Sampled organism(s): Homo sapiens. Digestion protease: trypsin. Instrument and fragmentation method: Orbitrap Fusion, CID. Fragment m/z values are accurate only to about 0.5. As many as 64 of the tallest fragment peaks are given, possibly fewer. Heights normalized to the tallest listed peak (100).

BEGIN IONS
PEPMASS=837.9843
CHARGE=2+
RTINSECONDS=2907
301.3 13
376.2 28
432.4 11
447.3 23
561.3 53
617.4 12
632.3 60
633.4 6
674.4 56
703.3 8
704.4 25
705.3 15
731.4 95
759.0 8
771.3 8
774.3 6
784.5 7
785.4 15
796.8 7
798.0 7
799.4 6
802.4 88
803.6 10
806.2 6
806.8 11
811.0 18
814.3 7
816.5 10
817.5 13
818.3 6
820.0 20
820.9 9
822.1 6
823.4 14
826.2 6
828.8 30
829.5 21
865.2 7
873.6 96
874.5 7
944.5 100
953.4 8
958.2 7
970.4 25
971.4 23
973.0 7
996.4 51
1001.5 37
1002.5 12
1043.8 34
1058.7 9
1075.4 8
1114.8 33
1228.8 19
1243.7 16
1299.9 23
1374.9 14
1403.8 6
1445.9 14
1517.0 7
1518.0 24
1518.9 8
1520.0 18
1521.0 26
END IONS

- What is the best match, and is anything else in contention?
  [+229.1629]-AMEAVAAQGK[+42.0106]AK[+229.1629] (prob. 0.99)

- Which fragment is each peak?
  376.2: y_1, 447.3: y_2, 617.4: y_3, 674.4: y_4, 873.6: y_6, 944.5: y_7, 1043.8: y_8, 1114.8: y_9, 1243.7: y_10, 1374.9: y_11, 301.3: b_1, 432.4: b_2, 561.3: b_3, 632.3: b_4, 731.4: b_5, 1001.5: b_8, 1058.7: b_9, 1228.8: b_10, 1299.9: b_11, 703.3: a_5, 802.4: y_5 or b_6, 828.8: prec-H2O++, 633.4: b_4 isotope, 874.5: y_6 isotope, 1002.5: b_8 isotope